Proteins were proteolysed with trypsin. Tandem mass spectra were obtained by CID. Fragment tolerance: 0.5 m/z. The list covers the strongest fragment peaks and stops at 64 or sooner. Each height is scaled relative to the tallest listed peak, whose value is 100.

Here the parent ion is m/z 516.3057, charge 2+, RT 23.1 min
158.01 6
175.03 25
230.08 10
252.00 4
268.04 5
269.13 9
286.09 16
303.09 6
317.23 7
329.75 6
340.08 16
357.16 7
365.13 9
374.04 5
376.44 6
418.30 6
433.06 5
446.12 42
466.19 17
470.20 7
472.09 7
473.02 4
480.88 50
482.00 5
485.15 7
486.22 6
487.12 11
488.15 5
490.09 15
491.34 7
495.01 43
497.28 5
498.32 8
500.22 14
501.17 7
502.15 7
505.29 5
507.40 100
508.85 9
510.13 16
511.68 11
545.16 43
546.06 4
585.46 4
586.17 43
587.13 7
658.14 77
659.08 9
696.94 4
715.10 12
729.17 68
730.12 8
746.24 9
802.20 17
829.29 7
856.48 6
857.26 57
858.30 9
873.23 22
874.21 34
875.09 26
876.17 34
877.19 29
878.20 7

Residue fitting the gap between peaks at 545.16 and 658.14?
A gap of 112.98 fits leucine or isoleucine (L/I), residue mass 113.08.

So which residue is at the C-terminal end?
Arginine, R.

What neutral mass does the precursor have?
First m/z − 1.00728, then × 2: 1030.597 Da.

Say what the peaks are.
507.40 -> prec-H2O++ | 658.14 -> b4 | 729.17 -> b5 | 857.26 -> b6 | 586.17 -> y5 | 545.16 -> b3 | 446.12 -> b2 | 175.03 -> y1 | 286.09 -> y2-NH3 | 715.10 -> y6 | 487.12 -> y4 | 659.08 -> b4 isotope | 858.30 -> b6 isotope | 730.12 -> b5 isotope | 587.13 -> y5 isotope | 829.29 -> a6 | 158.01 -> y1-NH3 | 303.09 -> y2 | 374.04 -> y3 | 488.15 -> y4 isotope | 546.06 -> b3 isotope

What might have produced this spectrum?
{"[+229.1629]-SEVLAQR": "99%"}

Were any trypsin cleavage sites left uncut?
Zero missed sites.

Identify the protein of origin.
T-box brain protein 1 (Tbr1, Q64336), residues 655 to 661.

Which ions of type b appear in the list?
b2, b3, b4, b5 and b6.

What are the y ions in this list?
y1, y2, y3, y4, y5 and y6.